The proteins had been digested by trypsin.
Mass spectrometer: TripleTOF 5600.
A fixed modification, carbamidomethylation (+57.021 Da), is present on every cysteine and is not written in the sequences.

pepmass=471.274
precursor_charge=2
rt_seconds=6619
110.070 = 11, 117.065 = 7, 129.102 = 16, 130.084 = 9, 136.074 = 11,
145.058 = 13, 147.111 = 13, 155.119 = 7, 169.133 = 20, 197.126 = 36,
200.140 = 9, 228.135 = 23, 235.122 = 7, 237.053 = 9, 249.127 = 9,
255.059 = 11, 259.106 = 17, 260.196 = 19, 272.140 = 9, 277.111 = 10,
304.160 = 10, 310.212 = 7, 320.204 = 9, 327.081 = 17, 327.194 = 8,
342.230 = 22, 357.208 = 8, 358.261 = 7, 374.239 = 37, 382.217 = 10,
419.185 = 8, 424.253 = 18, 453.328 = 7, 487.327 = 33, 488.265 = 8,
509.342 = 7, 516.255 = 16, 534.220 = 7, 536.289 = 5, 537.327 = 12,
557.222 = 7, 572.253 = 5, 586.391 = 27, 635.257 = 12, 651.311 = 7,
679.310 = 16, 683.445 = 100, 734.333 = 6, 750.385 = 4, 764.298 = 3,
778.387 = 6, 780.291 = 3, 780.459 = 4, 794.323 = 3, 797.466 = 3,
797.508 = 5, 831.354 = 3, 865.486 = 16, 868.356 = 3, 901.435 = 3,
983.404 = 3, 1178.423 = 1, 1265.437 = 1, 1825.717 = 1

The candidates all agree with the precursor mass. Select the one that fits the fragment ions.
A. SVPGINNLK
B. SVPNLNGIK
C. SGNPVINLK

Pick C, SGNPVINLK.

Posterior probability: 99%
Peak annotations: y6 683.445, y3 374.239, y4 487.327, y5 586.391, y6++ 342.230, y2 260.196, internal NPVI 424.253, b3 259.106, y1-H2O 129.102, y1 147.111, y1-NH3 130.084, y3-NH3 357.208, internal PVI 310.212, a2 117.065, y7-NH3 780.459